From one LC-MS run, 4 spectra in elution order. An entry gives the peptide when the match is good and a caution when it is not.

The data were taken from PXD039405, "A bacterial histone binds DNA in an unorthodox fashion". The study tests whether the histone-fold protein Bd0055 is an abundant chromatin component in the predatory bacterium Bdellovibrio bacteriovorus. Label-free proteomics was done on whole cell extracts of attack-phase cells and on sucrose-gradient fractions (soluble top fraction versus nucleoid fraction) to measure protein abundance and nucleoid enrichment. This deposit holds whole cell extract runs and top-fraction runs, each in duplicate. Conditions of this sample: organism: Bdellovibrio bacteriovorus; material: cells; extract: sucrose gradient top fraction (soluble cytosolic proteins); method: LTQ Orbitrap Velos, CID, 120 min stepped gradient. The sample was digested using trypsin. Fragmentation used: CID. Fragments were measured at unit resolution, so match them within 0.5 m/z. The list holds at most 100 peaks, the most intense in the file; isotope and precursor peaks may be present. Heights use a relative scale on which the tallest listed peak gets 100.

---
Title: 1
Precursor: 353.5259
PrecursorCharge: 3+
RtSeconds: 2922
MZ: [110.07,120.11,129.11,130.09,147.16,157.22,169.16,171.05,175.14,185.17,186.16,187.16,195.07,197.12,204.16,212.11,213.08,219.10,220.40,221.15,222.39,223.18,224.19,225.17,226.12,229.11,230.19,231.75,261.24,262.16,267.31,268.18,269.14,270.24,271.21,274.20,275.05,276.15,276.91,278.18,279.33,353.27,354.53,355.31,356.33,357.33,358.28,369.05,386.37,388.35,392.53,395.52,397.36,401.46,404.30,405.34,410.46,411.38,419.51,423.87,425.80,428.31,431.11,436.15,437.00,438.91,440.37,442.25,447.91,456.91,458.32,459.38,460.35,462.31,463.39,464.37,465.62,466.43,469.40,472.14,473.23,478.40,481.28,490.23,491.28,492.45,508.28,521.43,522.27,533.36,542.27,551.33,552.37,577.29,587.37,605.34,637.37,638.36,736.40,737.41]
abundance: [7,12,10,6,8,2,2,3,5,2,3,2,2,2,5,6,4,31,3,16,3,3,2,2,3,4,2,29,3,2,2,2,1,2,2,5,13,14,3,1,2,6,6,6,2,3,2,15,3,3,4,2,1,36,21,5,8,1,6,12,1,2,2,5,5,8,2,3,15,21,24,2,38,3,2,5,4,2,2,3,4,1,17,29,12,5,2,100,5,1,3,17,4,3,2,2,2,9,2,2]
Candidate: QEIHFVTGK (80%)
Measured neutral mass: 1057.556 Da
Annotation:
  110.07 imm H
  120.11 imm F
  129.11 y(1)-H2O
  147.16 y(1)
  204.16 y(2)
  276.15 y(5)++
  401.46 y(7)++
  404.30 y(4)
  405.34 y(4) isotope
  447.91 b(8)-H2O++
  456.91 b(8)++ or y(8)-H2O++
  490.23 b(4)-H2O
  491.28 b(4)-H2O isotope
  551.33 y(5)
  552.37 y(5) isotope

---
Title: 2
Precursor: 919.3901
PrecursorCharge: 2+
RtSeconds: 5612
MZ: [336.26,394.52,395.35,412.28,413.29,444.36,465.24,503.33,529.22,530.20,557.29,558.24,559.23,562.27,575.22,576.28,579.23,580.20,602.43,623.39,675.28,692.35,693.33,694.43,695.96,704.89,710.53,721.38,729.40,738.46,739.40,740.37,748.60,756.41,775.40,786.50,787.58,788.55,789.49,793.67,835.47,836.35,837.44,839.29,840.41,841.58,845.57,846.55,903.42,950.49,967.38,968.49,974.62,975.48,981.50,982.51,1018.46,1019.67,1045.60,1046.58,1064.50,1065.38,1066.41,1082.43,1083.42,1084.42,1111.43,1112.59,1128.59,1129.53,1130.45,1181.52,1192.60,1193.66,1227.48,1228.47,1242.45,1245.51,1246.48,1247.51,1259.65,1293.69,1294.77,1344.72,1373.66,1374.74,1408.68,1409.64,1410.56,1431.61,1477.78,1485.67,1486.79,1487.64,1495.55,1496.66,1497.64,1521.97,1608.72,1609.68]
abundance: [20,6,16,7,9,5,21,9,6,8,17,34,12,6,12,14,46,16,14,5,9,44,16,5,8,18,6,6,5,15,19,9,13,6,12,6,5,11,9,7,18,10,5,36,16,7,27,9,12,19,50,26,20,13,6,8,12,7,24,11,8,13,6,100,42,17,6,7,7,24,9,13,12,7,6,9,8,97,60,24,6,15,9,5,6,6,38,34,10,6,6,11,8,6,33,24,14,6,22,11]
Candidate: no reliable match
Measured neutral mass: 1836.766 Da

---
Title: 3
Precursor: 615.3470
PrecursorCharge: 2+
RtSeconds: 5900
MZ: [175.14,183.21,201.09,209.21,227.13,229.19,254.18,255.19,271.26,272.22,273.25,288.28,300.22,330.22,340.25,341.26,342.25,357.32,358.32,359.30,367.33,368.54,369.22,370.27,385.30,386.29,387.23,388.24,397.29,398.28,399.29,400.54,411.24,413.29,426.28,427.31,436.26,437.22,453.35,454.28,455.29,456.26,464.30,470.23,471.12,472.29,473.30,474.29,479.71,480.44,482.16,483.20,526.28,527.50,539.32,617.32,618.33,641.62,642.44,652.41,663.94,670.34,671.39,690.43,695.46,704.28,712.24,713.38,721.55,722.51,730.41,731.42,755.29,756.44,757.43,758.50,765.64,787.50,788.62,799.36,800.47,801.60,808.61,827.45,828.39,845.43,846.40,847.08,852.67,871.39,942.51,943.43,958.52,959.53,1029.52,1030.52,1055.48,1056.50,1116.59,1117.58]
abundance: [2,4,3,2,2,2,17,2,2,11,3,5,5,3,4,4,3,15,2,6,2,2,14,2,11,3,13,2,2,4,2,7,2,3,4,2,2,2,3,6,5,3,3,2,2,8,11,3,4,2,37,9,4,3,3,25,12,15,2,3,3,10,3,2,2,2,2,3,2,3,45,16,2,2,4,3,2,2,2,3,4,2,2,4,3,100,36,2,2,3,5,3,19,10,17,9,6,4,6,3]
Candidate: ISAIDIGSNAIR (90%)
Measured neutral mass: 1228.679 Da
Annotation:
  175.14 y(1)
  201.09 b(2)
  254.18 b(3)-H2O
  271.26 y(2)-NH3
  272.22 b(3)
  288.28 y(2)
  357.32 a(4)
  359.30 y(3)
  385.30 b(4)
  386.29 b(4) isotope
  472.29 a(5)
  473.30 y(4)
  474.29 y(4) isotope
  482.16 b(5)-H2O
  483.20 b(5)-H2O isotope
  652.41 b(7)-H2O
  670.34 b(7)
  671.39 b(7) isotope
  713.38 y(7)-NH3
  730.41 y(7)
  731.42 y(7) isotope
  757.43 b(8)
  827.45 y(8)-H2O
  845.43 y(8)
  846.40 y(8) isotope
  871.39 b(9)
  942.51 b(10)
  943.43 b(10) isotope
  958.52 y(9)
  959.53 y(9) isotope
  1029.52 y(10)
  1030.52 y(10) isotope
  1055.48 b(11)
  1056.50 b(11) isotope
  1116.59 y(11)
  1117.58 y(11) isotope

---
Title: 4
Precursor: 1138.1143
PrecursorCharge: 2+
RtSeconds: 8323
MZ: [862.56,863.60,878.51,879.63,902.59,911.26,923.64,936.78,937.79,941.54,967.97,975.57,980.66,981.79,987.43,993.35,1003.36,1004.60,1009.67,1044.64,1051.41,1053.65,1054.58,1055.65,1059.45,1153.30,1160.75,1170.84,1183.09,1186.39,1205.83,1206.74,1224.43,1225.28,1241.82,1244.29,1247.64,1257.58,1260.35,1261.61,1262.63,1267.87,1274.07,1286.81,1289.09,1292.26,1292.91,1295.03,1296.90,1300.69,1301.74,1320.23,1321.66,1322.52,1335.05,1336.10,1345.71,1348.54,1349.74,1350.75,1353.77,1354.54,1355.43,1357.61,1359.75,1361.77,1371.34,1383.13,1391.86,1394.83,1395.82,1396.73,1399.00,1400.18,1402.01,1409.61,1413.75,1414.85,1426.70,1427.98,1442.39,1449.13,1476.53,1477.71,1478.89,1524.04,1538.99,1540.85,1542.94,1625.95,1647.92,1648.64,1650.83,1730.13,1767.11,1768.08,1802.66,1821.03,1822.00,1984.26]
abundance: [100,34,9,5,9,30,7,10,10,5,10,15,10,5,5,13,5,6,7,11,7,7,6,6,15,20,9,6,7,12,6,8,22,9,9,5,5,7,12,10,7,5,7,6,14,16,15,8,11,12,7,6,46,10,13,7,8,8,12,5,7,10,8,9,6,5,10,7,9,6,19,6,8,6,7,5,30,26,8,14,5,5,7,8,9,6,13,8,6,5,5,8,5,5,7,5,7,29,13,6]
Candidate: VLEIPVFESGQTLPGFSLWR (90%)
Species: Bdellovibrio bacteriovorus | Measured neutral mass: 2274.214 Da
Annotation:
  862.56 y(7)
  863.60 y(7) isotope
  911.26 y(16)++
  975.57 y(8)
  1053.65 b(10)-H2O
  1054.58 b(10)-H2O isotope
  1261.61 y(11)
  1262.63 y(11) isotope
  1300.69 b(12)
  1301.74 b(12) isotope
  1395.82 b(13)-H2O
  1413.75 b(13)
  1414.85 b(13) isotope
  1477.71 y(13)
  1478.89 y(13) isotope
  1821.03 y(16)
  1822.00 y(16) isotope